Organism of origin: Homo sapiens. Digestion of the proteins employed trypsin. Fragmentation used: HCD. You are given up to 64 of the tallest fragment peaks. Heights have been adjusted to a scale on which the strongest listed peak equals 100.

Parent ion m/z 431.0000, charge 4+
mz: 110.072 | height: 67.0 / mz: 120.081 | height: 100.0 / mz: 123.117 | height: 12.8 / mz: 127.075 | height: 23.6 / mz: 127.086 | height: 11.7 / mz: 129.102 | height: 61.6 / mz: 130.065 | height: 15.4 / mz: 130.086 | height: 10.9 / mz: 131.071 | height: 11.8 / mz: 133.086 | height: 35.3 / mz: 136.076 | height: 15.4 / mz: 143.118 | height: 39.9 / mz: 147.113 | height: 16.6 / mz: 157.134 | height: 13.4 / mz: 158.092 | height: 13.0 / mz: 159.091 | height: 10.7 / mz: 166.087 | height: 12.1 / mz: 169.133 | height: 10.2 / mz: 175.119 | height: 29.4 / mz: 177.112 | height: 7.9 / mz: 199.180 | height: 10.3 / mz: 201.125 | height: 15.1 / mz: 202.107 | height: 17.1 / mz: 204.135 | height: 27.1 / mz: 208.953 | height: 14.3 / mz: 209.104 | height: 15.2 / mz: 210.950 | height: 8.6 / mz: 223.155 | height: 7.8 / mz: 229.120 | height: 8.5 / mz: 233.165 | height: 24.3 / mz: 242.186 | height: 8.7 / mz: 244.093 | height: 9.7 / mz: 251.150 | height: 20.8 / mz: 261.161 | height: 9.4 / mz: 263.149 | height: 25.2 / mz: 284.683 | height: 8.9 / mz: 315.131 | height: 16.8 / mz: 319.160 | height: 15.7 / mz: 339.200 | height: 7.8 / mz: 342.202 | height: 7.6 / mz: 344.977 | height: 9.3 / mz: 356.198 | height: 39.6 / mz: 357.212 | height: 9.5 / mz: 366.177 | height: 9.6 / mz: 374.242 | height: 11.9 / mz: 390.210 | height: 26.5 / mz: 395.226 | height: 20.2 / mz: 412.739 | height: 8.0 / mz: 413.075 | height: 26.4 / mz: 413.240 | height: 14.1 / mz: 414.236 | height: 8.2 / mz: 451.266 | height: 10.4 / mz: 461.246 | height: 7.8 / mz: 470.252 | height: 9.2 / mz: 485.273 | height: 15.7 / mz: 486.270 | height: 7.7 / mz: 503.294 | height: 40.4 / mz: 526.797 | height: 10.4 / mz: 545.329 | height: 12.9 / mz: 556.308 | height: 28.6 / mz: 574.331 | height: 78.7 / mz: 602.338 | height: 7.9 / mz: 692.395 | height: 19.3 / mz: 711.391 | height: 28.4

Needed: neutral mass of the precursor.
That works out to 1719.971 Da: (m/z − 1.00728) × 4.

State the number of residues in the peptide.
It contains 16 residues.

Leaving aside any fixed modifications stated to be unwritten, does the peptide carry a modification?
Yes. On the peptide: deamidation on N3.

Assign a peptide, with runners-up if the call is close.
KLN[+0.9840]QALLDLHALGSAR
Estimated confidence: fairly high
Other candidates: KLNQ[+0.9840]ALLDLHALGSAR [very low]

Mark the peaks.
110.072 [immonium H], 158.092 [y_1-NH3], 175.119 [y_1], 242.186 [b_2], 315.131 [internal-N[+0.9840]QA], 339.200 [b_3-H2O], 342.202 [internal-LLD], 356.198 [y_7++], 357.212 [b_3], 366.177 [internal-DLH], 390.210 [y_4], 412.739 [y_8++], 413.240 [internal-ALLD], 461.246 [y_9-H2O++], 470.252 [y_9++], 485.273 [b_4], 486.270 [y_5-NH3], 503.294 [y_5], 526.797 [y_10++], 556.308 [b_5], 574.331 [y_6], 711.391 [y_7]

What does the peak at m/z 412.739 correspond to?
m/z 412.739 is due to y_8++, that is, the last 8 residues (LHALGSAR), charge 2+.